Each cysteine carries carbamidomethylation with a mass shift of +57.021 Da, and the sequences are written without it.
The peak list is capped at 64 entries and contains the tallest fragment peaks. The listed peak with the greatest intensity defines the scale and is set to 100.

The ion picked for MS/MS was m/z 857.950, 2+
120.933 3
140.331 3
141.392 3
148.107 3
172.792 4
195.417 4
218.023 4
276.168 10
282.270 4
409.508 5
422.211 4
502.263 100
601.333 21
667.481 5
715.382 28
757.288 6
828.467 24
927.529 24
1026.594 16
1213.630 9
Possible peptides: {"STQ(deam)AATQVVLNVPETR": 0.50, "STQAATQ(deam)VVLNVPETR": 0.35}
Protein match: Mitochondrial-processing peptidase subunit beta (PMPCB, O75439)
Location: 44-59
Protein's organism: Homo sapiens
Ions assigned under the best match:
502.263	y4
715.382	y6
828.467	y7
927.529	y8
601.333	y5
1026.594	y9
276.168	y2
1213.630	b12

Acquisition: The sample originates from Homo sapiens. Cleaved with trypsin. The experiment used HCD for fragmentation.